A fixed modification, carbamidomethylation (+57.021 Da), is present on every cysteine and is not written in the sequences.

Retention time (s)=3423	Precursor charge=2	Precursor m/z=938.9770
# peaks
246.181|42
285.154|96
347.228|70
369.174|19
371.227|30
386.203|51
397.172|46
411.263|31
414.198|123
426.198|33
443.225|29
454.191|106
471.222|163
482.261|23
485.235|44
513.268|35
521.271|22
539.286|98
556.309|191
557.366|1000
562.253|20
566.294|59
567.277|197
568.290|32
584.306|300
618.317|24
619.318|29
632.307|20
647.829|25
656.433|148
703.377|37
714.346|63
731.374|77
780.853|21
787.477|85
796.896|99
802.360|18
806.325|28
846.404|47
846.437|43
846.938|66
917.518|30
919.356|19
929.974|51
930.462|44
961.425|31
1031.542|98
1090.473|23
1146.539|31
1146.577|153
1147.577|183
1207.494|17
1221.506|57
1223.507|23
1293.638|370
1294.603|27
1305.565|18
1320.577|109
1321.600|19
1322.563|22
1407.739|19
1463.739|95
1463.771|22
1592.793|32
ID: ANVEGIFDDEMVPITVK 99%
Share of listed intensity explained: 85% | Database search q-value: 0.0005
Ion assignments: {"557.366": "y5", "1293.638": "y11", "584.306": "b6", "567.277": "b6-NH3", "556.309": "a6", "1147.577": "y10 M+1", "471.222": "b5", "1146.577": "y10", "656.433": "y6", "414.198": "b4", "1320.577": "b12", "454.191": "b5-NH3", "796.896": "y14^2", "1031.542": "y9", "285.154": "b3", "1463.739": "y13", "787.477": "y7", "731.374": "b7", "347.228": "y3", "846.938": "y15^2 M+1", "714.346": "b7-NH3", "566.294": "b6-H2O", "1221.506": "b11", "386.203": "a4", "929.974": "precursor-H2O^2", "846.404": "b8", "397.172": "b4-NH3", "930.462": "precursor-NH3^2", "846.437": "y15^2", "246.181": "y2", "703.377": "a7", "1592.793": "y14", "411.263": "internal-VPIT", "961.425": "b9", "443.225": "a5", "1090.473": "b10"}

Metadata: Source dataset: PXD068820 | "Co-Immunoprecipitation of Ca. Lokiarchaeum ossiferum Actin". Origin (species): Candidatus Lokiarchaeum ossiferum. Recorded for this sample: material: formaldehyde-crosslinked cell lysate; treatment: IgG beads (control); extract: immunoprecipitation, on-bead digest. Proteins were proteolysed with trypsin. Instrument: timsTOF HT.